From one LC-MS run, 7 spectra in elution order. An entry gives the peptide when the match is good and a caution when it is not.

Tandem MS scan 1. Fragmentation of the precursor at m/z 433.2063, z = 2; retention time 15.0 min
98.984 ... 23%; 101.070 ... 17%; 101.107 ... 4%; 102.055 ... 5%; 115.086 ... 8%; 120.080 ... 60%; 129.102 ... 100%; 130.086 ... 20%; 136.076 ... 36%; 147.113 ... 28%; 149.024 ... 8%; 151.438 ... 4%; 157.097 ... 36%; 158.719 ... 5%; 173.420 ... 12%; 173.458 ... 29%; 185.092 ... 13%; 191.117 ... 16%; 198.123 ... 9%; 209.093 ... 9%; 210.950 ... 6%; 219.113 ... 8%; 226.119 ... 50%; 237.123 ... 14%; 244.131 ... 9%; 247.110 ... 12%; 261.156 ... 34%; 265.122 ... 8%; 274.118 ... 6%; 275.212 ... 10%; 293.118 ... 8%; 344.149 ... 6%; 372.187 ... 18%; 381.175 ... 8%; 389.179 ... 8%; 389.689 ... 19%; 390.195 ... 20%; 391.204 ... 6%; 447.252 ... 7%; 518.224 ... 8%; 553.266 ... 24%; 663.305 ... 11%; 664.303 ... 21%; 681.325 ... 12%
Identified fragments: [(147.113, "y1 +K"), (261.156, "y2 +N"), (390.195, "y3 +E"), (553.266, "y4 +Y"), (681.325, "y5 +Q"), (389.689, "y6++ +P"), (185.092, "b2 +SP"), (129.102, "y1-H2O"), (130.086, "y1-NH3"), (244.131, "y2-NH3"), (372.187, "y3-H2O"), (663.305, "y5-H2O"), (664.303, "y5-NH3"), (381.175, "y6-NH3++"), (157.097, "a2"), (389.179, "int PQY"), (518.224, "int PQYE"), (101.070, "Imm-Q"), (101.107, "Imm-K"), (102.055, "Imm-E"), (136.076, "Imm-Y")]
Likeliest peptide: SPQYENK (fairly high, 95%)
Modified residues: none; Calculated mass: 864.3977 Da

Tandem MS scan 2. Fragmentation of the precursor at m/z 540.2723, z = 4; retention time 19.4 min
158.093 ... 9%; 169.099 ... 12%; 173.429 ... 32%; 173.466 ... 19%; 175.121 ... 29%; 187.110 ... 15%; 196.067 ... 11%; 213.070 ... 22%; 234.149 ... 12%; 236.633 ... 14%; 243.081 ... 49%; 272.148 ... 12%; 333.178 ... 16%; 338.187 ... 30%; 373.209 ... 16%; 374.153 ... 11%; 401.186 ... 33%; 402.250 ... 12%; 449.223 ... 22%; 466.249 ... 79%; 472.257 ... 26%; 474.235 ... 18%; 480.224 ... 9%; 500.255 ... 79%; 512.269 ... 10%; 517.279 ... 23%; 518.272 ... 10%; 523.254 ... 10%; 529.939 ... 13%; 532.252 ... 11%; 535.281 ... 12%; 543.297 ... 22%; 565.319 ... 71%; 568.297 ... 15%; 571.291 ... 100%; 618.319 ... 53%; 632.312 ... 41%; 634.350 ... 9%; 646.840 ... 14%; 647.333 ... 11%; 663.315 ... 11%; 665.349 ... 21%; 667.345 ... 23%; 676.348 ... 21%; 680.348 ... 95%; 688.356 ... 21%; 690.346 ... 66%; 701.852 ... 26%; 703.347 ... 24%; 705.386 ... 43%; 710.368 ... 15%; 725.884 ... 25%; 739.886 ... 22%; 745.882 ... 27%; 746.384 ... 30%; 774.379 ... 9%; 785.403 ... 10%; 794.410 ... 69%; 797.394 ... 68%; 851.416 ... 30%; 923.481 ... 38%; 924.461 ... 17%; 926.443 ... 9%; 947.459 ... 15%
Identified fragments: none made
Likeliest peptide: unassigned

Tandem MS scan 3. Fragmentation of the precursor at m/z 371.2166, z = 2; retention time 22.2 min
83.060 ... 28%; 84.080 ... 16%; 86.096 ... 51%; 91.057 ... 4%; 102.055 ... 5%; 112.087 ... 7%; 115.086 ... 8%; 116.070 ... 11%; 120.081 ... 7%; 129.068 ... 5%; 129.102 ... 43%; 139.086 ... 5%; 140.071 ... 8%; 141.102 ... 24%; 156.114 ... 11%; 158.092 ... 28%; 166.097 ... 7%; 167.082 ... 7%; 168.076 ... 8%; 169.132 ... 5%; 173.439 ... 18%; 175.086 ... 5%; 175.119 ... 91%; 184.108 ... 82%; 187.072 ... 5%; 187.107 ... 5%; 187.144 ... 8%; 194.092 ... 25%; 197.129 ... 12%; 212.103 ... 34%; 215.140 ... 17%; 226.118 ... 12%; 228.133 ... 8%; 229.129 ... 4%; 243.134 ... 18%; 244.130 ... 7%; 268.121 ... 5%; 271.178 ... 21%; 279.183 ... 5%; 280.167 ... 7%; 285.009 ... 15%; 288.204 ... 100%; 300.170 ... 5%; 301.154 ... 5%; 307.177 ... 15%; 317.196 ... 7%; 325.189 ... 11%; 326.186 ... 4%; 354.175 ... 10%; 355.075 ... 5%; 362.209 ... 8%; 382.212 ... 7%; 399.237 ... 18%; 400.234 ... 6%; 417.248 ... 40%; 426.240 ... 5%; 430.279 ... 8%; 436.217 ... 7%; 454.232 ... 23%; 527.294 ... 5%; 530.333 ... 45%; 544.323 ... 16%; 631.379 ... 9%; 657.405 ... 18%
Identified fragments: none made
Likeliest peptide: no peptide assigned

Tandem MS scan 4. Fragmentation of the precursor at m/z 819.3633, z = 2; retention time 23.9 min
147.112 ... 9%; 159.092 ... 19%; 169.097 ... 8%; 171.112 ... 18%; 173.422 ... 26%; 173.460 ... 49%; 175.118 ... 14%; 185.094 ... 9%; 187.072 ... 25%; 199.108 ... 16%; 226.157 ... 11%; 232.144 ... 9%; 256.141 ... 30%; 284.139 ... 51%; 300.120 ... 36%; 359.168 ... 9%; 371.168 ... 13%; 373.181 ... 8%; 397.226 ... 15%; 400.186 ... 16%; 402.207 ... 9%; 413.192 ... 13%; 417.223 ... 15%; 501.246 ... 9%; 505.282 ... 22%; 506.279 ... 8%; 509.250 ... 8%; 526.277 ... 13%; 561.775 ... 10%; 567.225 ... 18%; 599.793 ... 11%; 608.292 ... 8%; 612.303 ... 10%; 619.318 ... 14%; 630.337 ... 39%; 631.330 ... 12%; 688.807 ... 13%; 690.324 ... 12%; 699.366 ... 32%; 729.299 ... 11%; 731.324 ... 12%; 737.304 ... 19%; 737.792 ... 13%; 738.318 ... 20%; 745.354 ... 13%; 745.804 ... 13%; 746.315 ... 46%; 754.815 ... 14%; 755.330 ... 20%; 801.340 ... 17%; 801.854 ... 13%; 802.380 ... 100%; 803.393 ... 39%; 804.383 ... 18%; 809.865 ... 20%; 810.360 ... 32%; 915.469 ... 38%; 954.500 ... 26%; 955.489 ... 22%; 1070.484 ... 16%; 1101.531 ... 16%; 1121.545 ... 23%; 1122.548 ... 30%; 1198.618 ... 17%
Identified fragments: none made
Likeliest peptide: not identified

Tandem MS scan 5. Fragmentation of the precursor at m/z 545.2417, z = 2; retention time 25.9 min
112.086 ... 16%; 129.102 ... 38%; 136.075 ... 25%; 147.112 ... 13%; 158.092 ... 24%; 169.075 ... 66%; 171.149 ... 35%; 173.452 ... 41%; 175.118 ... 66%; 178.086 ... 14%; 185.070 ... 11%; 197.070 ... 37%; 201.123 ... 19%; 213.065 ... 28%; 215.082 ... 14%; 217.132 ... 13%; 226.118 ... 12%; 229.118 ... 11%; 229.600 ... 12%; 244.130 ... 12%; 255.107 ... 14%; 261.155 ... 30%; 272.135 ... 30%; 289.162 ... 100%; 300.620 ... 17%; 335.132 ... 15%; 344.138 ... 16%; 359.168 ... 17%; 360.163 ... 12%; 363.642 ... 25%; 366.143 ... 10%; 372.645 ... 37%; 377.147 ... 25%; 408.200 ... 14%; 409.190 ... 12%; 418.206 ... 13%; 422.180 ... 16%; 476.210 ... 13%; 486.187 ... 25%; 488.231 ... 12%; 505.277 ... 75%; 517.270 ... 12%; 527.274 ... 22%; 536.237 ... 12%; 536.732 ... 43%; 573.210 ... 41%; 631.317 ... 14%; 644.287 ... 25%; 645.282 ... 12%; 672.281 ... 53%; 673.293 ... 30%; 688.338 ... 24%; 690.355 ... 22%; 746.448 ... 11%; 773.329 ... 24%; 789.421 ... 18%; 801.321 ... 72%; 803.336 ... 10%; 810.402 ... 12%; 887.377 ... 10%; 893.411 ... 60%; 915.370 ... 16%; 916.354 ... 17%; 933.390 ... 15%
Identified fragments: none made
Likeliest peptide: none found

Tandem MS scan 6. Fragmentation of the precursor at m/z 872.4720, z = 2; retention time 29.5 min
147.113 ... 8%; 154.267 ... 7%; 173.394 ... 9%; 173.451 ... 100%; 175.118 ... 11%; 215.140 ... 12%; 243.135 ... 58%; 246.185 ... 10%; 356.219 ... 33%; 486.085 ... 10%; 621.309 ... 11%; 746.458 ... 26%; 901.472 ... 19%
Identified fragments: [(147.113, "y1 +K"), (246.185, "y2 +V"), (901.472, "y8"), (243.135, "b2 +LE"), (356.219, "b3 +L"), (215.140, "a2")]
Likeliest peptide: LELVQLM(ox)EQGNQVVK (fairly high, 85%)
Modified residues: oxidation on M7; Calculated mass: 1742.9237 Da

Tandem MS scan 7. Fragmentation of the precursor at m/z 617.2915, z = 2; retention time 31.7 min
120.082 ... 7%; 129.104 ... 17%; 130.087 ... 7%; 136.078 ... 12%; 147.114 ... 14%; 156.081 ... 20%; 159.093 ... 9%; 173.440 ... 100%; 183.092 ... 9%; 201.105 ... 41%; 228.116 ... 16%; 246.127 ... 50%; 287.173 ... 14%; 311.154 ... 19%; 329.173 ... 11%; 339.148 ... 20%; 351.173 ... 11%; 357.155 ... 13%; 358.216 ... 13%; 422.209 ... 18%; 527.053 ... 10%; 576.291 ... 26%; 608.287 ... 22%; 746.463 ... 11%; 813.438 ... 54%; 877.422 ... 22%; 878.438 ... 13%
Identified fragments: none made
Likeliest peptide: not identified

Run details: Organism: Fusobacterium nucleatum subsp. nucleatum ATCC 23726. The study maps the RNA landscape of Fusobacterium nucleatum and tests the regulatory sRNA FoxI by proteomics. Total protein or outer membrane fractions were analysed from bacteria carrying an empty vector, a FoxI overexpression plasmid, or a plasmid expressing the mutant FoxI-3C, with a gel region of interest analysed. The proteins underwent trypsin digestion. Run on Orbitrap Fusion, fragmented with HCD.